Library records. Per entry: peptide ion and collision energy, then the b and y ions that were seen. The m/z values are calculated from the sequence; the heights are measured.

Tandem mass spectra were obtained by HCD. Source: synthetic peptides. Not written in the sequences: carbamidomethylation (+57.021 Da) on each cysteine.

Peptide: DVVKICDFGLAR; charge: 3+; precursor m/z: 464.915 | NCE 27
175.119;4.5 [y1]
180.124;0.8 [y3++]
208.634;0.8 [y4++]
215.103;22.2 [b2]
246.156;7.6 [y2]
282.169;3.1 [y5++]
314.171;2.0 [b3]
359.240;7.3 [y3]
415.707;0.8 [b7++]
416.262;46.5 [y4]
419.697;1.2 [y7++]
442.266;0.6 [b4]
476.239;2.3 [y8++]
540.287;31.4 [y9++]
555.350;2.2 [b5]
563.330;13.6 [y5]
589.821;100.0 [y10++]
639.355;0.9 [y11++]
678.357;7.3 [y6]
715.381;1.3 [b6]
830.408;13.6 [b7]
838.388;16.4 [y7]
951.472;23.6 [y8]
1034.498;0.7 [b9]

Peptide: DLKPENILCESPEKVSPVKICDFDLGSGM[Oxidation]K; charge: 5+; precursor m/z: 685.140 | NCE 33
147.113;10.4 [y1]
229.118;12.8 [b2]
294.148;4.9 [y2]
304.657;2.9 [y6++]
349.179;11.5 [b6++]
351.170;10.4 [y3]
357.213;6.1 [b3]
405.721;8.0 [b7++]
438.202;12.2 [y4]
462.263;2.6 [b8++]
495.223;45.7 [y5]
528.258;2.5 [y14+++]
583.309;17.5 [b5]
590.292;2.2 [y16+++]
608.307;24.0 [y6]
629.776;3.5 [y11++]
679.350;9.5 [b18+++]
693.823;11.0 [y12++]
697.352;100.0 [b6]
708.355;12.2 [y19+++]
723.334;11.4 [y7]
737.366;18.0 [y20+++]
743.357;2.7 [y13++]
759.743;2.6 [b20+++]
780.380;8.7 [y21+++]
791.884;19.9 [y14++]
810.436;84.9 [b7]
833.724;48.4 [y22+++]
835.400;15.2 [y15++]
851.429;6.8 [b22+++]
870.403;12.8 [y8]
871.418;27.1 [y23+++]
876.945;3.7 [b15++]
884.934;5.7 [y16++]
923.520;8.3 [b8]
938.794;5.9 [b24+++]
948.982;4.7 [y17++]
985.430;9.9 [y9]
1013.503;4.0 [y18++]
1062.029;11.5 [y19++]
1105.545;5.9 [y20++]
1145.460;18.6 [y10]
1258.544;9.4 [y11]

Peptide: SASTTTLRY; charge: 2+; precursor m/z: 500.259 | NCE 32
159.076;53.0 [b2]
182.081;22.2 [y1]
246.108;11.3 [b3]
327.184;0.9 [y5++]
338.182;7.8 [y2]
451.266;13.1 [y3]
552.314;39.4 [y4]
653.362;100.0 [y5]
754.409;41.1 [y6]
841.441;94.0 [y7]
912.479;3.8 [y8]

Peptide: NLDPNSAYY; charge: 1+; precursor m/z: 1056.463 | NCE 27
228.134;16.5 [b2]
343.161;11.3 [b3]
345.145;4.5 [y2]
440.214;2.7 [b4]
503.214;3.2 [y4]
554.257;5.4 [b5]
641.289;11.0 [b6]
712.326;56.5 [b7]
714.309;100.0 [y6]
829.336;9.1 [y7]
875.389;43.5 [b8]

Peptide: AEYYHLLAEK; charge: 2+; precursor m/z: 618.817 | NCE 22
147.113;16.9 [y1]
201.087;36.9 [b2]
276.155;8.9 [y2]
347.193;19.0 [y3]
355.713;3.5 [y6++]
364.150;24.1 [b3]
437.245;7.4 [y7++]
460.277;12.3 [y4]
518.777;100.0 [y8++]
527.214;4.6 [b4]
573.361;16.3 [y5]
583.298;20.8 [y9++]
664.273;9.5 [b5]
710.420;40.8 [y6]
777.357;12.1 [b6]
873.483;35.1 [y7]
890.441;15.9 [b7]
961.478;10.4 [b8]
1036.546;36.3 [y8]
1090.520;17.4 [b9]

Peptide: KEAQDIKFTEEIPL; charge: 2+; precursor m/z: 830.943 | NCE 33
132.102;6.2 [y1]
229.155;100.0 [y2]
329.182;3.0 [b3]
572.267;10.2 [b5]
660.328;7.9 [b11++]
685.352;13.1 [b6]
765.396;3.4 [b13++]
813.446;9.7 [b7]
960.515;2.1 [b8]
1319.648;6.5 [b11]
1432.732;6.8 [b12]

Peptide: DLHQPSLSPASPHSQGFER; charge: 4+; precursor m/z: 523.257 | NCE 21
175.119;0.3 [y1]
229.118;0.8 [b2]
296.148;0.4 [b5++]
339.664;5.5 [b6++]
362.175;0.3 [y6++]
366.177;0.8 [b3]
396.206;4.2 [b7++]
404.863;42.8 [y11+++]
433.874;19.3 [y12+++]
439.722;18.8 [b8++]
471.569;0.6 [y13+++]
479.230;3.6 [y8++]
488.248;0.9 [b9++]
494.236;5.3 [b4]
508.251;0.7 [y4]
522.747;6.5 [y9++]
523.767;23.1 [b10++]
532.930;0.8 [y15+++]
558.265;5.6 [y10++]
567.283;0.2 [b11++]
591.289;0.4 [b5]
606.791;100.0 [y11++]
621.303;1.1 [y17+++]
636.310;0.4 [y5]
650.307;30.1 [y12++]
678.321;6.2 [b6]
706.849;6.9 [y13++]
723.342;0.8 [y6]
750.365;0.5 [y14++]
791.405;9.0 [b7]
878.437;7.1 [b8]
957.454;1.6 [y8]
958.450;0.7 [b18++]
1044.486;0.3 [y9]

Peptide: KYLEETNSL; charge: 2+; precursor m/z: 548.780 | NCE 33
132.102;87.2 [y1]
219.134;100.0 [y2]
292.166;16.7 [b2]
333.177;4.8 [y3]
405.250;47.0 [b3]
434.225;4.6 [y4]
483.232;16.9 [b8++]
534.292;32.1 [b4]
663.335;51.6 [b5]
764.383;43.5 [b6]
878.425;65.3 [b7]
965.457;39.5 [b8]

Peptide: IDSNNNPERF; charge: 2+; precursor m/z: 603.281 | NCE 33
166.086;6.7 [y1]
229.118;34.4 [b2]
322.187;17.3 [y2]
548.283;100.0 [y4]
662.326;31.2 [y5]
776.369;32.8 [y6]
890.411;15.2 [y7]
977.444;53.1 [y8]
1092.470;62.1 [y9]